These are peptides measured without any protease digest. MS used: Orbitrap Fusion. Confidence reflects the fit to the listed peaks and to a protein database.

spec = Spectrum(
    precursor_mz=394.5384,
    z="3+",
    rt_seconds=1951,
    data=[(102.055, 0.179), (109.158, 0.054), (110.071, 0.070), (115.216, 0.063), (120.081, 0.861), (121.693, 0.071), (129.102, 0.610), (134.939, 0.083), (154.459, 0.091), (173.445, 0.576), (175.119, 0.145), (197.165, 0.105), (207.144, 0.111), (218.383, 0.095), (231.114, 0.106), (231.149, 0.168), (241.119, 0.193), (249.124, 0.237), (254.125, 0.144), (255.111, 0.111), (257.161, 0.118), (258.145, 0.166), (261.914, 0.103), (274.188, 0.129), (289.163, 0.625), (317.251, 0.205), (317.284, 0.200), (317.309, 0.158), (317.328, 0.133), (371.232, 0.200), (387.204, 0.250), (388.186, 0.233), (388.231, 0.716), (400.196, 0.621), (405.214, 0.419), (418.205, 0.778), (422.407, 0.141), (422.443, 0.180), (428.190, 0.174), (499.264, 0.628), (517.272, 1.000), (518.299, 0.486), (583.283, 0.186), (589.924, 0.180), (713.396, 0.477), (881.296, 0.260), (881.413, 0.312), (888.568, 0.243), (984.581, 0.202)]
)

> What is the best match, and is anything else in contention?
KEFLM[Oxidation]ENRV - 0.99

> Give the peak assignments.
102.055 (immonium E), 120.081 (immonium F), 241.119 (b2-NH3), 257.161 (y2-NH3), 258.145 (b2), 274.188 (y2), 387.204 (b3-H2O), 388.186 (b3-NH3), 388.231 (y3), 400.196 (ENR internal), 405.214 (b3), 499.264 (y4-H2O), 517.272 (y4), 518.299 (b4), 713.396 (y6-CH4SO)

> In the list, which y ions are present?
y2, y3 and y4.